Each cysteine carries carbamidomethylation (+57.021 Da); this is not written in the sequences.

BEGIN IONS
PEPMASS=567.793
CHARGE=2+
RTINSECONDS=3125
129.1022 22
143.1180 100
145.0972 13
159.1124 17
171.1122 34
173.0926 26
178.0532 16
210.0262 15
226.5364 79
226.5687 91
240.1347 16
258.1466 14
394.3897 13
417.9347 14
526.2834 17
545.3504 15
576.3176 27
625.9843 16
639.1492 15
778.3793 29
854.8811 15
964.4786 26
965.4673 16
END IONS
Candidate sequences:
  GISVDSPFANK - highly likely
Modifications: none
Chemical formula: C50H79N13O17
Intensity explained: 41%
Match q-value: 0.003
Residues whose order the peaks leave open: G1-I2, D5-S6, P7-K11
Fragment annotation:
* 143.1180 = a2
* 171.1122 = b2
* 778.3793 = y7
* 576.3176 = y5
* 964.4786 = y9
* 129.1022 = y1-H2O
* 240.1347 = b3-H2O
* 258.1466 = b3

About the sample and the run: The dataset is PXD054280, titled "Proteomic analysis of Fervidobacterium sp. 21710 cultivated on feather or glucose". Sample details: organism: Fervidobacterium sp; strain: DSM 21710; genome: CP126500. Enzyme: trypsin. Run on Orbitrap Exploris 480.